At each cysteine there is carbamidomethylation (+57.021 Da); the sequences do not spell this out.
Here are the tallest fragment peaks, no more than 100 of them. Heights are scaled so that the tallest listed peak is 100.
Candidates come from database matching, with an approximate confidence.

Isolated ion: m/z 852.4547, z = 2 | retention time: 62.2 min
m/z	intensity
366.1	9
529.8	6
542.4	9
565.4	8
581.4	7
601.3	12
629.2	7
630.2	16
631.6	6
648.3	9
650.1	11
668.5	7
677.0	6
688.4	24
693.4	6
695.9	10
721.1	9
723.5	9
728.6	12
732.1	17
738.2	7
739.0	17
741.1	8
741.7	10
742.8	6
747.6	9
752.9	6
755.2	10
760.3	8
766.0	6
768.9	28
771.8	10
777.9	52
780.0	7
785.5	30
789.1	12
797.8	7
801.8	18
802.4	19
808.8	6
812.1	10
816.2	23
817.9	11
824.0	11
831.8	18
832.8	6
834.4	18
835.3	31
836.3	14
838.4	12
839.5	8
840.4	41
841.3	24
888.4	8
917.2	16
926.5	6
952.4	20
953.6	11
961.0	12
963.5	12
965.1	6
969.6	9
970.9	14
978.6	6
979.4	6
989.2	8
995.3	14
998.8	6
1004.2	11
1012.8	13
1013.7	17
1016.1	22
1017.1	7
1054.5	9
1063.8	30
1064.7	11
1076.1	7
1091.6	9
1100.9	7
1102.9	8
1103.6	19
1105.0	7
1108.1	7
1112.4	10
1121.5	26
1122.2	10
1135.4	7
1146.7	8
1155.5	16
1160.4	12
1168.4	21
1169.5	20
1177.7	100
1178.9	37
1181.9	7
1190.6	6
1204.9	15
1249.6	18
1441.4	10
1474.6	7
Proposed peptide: EVLLSAGAFQSPQLLM
Match confidence: toss-up
Runners-up: EVILSAGAFQSPQLLM, toss-up
The sequence fits with Ile and with Leu.
Precursor neutral mass: 1702.895 Da
Ions assigned for the first candidate:
542.4  b5
601.3  y5
688.4  y6
723.5  b8-18
888.4  b9
963.5  y8
1091.6  y10
1103.6  b11
1249.6  y12

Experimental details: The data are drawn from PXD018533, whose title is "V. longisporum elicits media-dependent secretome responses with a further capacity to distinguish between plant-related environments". Sampled organism(s): Verticillium longisporum. Experimental condition: strain: Vl43; material: culture supernatant (exoproteome); medium: simulated xylem medium; time: 4 days in test medium after 4 days pre-culture. The sample was digested using trypsin. Tandem mass spectra were obtained on LTQ Orbitrap Velos by means of CID fragmentation. The fragment scans are low resolution (about ±0.5 m/z).